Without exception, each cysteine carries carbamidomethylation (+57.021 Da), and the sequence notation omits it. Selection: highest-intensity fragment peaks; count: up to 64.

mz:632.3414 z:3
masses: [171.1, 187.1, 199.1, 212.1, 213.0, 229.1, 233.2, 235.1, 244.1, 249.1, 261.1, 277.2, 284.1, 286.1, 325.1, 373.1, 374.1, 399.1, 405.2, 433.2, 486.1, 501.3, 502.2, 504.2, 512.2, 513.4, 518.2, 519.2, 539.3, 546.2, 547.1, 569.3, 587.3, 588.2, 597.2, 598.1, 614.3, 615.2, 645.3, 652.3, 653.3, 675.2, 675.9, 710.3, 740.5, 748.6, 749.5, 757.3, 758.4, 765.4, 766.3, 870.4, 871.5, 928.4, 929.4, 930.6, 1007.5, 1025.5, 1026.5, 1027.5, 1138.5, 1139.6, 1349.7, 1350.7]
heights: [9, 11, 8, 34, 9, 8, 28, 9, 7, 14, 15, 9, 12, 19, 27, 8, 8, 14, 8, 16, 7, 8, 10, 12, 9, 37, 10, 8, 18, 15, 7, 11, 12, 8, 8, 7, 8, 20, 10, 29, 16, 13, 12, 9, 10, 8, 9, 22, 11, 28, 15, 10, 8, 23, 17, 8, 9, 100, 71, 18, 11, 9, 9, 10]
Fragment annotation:
* 539.3 = y5
* 652.3 = y6
* 765.4 = y7
* 928.4 = y8
* 1025.5 = y9
* 513.4 = y9²⁺
* 1138.5 = y10
* 1349.7 = y12
* 675.2 = y12²⁺
* 171.1 = b2
* 399.1 = b4
* 546.2 = b5
* 757.3 = b7
* 870.4 = b8
* 1007.5 = y9-H2O
* 504.2 = y9-H2O²⁺
* 518.2 = a5
* 284.1 = y2 or b3
* 653.3 = y6 iso1
* 758.4 = b7 iso1
* 766.3 = y7 iso1
* 929.4 = y8 iso1
* 1026.5 = y9 iso1
* 1139.6 = y10 iso1
Interpretation: LGLDFPNLPYLIDGT(-h2o)HK
Match confidence: 0.45
Alternatives: LGLDFPNLPYLID(-h2o)GTHK, probability 0.40
Precursor neutral mass: 1894.002 Da

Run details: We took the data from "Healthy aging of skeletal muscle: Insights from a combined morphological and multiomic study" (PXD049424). The analysed material came from Homo sapiens. Sample details: material: skeletal muscle biopsy; clinical group: healthy (no neuromuscular disorder); extract: whole tissue protein lysate, tryptic digest. Enzyme used for proteolysis: trypsin. Spectra were recorded on Orbitrap Fusion Lumos using HCD fragmentation. Fragment tolerance: 0.5 m/z.